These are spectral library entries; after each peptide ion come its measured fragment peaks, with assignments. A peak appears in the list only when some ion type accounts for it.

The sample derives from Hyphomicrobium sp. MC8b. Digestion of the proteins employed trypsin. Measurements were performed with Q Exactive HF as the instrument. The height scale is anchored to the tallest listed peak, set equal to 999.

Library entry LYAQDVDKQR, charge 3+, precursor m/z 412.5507
86.097 999 L/I immonium
101.071 70 Q immonium
136.076 850 Y immonium
175.119 391 y1
200.103 90 int. AQ
244.130 30 int. DK
249.159 146 a2
303.176 56 y2
431.272 237 y3
435.725 30 y7-18^2
436.217 126 y7-17^2
529.275 27 y4-17
546.299 162 y4
645.367 133 y5
760.394 233 y6
871.429 35 y7-17
888.450 32 y7
959.490 26 y8
Match confidence: 99%

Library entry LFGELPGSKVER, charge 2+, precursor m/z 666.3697
120.081 609 F immonium
175.119 386 y1
187.071 112 int. GE
205.098 137 int. FG
233.165 428 a2
243.135 59 int. EL
261.159 233 b2
300.155 169 int. GEL
318.180 164 b3
334.139 249 int. FGE
370.209 48 int. PGSK
386.721 264 y7^2
419.228 120 a4
447.222 118 b4
675.373 124 y6
755.408 53 y7-17
772.433 999 y7
885.507 215 y8
1071.572 403 y10
1218.644 55 y11
Match confidence: 99%

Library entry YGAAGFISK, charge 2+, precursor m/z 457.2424
84.081 49 K-17 immonium
86.097 357 L/I immonium
120.081 87 F immonium
129.102 95 y1-18
130.086 46 y1-17
136.076 999 Y immonium
147.113 59 y1
193.097 79 a2
200.103 29 int. GAA
216.134 29 y2-18
221.092 201 b2
234.144 131 y2
257.123 14 int. GAAG
276.133 38 int. AGF
292.130 27 b3
347.229 53 y3
551.316 32 y5
622.355 40 y6
693.390 27 y7
750.409 35 y8
Match confidence: 99%